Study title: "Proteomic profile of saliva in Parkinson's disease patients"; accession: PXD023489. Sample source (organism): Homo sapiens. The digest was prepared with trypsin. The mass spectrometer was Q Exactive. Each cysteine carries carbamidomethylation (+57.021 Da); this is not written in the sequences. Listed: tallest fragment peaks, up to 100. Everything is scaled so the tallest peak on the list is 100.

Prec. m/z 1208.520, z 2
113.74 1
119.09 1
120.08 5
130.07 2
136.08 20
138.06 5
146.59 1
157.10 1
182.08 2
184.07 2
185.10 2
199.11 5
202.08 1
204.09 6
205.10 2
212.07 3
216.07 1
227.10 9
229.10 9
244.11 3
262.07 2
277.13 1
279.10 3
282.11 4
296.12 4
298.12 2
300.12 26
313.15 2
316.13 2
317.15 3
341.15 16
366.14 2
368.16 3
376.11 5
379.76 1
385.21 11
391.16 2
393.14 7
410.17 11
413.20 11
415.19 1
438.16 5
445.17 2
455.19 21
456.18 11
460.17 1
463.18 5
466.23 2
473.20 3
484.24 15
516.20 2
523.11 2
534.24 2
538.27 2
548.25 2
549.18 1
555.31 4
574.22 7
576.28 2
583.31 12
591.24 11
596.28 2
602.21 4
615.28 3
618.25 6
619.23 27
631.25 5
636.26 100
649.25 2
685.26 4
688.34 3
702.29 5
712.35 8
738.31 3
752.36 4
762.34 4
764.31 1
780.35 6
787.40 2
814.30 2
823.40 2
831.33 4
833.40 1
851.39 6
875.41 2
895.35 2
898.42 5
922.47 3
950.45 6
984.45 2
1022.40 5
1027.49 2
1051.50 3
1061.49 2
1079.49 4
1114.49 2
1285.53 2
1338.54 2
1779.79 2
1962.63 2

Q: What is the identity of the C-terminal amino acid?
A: Tyrosine, Y.

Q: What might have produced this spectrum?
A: GFYPSDIAVEWESNGQPENNY (near certain)

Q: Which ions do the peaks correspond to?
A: {"y1": 182.08, "y2": 296.12, "y3": 410.17, "y5": 636.26, "y6": 764.31, "y9": 1022.40, "b2": 205.10, "b3": 368.16, "b7": 780.35, "b8": 851.39, "b9": 950.45, "b10": 1079.49, "y2-17": 279.10, "y3-17": 393.14, "y5-18": 618.25, "y5-17": 619.23, "b5-18": 534.24, "b6-18": 649.25, "b7-18": 762.34, "b8-18": 833.40, "b10-18": 1061.49, "a7": 752.36, "a8": 823.40, "a9": 922.47, "a10": 1051.50, "internal PE-28": 199.11, "internal SN": 202.08, "internal PE": 227.10, "internal EW-18": 298.12, "internal EW": 316.13, "internal PEN": 341.15, "internal PSDI": 413.20, "internal VEW": 415.19, "internal EWE": 445.17, "internal PENN": 455.19, "internal YPSD": 463.18, "internal PSDIA": 484.24, "internal PSDIAV": 583.31, "immonium F": 120.08, "immonium Y": 136.08}

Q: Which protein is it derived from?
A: Immunoglobulin gamma-1 heavy chain (P0DOX5), residues 373 to 393; the same sequence is also encoded elsewhere (other genes: 2).

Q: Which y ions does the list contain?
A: y1, y2, y3, y5, y6 and y9.

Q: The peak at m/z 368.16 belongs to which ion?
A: Peak at m/z 368.16, assigned b3: the first 3 residues (GFY), charge 1+.